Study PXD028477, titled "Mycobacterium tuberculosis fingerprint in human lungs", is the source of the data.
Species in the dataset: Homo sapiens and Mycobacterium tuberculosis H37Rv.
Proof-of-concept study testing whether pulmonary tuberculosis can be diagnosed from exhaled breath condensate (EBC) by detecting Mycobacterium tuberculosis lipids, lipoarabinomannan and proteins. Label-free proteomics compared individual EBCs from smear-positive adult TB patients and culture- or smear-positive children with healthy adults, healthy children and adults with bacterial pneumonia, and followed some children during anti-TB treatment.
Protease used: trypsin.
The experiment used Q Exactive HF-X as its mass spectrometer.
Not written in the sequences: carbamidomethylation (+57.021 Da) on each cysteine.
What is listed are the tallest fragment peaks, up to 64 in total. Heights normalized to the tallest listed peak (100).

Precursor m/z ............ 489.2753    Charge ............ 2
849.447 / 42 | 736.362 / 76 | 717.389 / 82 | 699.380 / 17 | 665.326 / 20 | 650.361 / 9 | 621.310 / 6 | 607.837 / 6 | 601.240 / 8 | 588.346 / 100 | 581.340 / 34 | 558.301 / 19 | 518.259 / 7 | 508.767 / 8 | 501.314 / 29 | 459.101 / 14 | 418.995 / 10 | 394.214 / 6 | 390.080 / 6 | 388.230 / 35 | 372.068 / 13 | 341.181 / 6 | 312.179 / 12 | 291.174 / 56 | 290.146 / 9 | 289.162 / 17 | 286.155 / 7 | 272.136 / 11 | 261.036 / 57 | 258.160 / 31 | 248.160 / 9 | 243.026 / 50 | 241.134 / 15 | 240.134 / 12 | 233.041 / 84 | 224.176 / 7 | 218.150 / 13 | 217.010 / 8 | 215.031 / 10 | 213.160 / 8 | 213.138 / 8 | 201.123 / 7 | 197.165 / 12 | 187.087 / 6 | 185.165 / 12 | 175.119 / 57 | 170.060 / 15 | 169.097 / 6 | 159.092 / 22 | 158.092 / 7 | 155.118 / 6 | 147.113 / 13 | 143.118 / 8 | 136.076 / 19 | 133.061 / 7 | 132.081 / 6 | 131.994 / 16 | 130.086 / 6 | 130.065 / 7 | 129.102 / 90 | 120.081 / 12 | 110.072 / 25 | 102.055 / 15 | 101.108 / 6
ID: KLAFVEDR
Estimated probability: 99%
PTMs: none | Molecular formula: C44H72N12O13 | Calculated monoisotopic mass: 976.5342 Da | Error: +1.9 ppm | Intensity explained: 20% | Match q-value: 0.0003 | Precursor neutral mass: 976.536 Da | Stretches of unproven order: V5-E6
Peak labels: {"a1": 101.108, "imm. E": 102.055, "imm. F": 120.081, "y1-NH3": 158.092, "y1": 175.119, "b2-H2O": 224.176, "y2-H2O": 272.136, "y2": 290.146, "y4": 518.259, "y5": 665.326, "y6": 736.362, "y7": 849.447}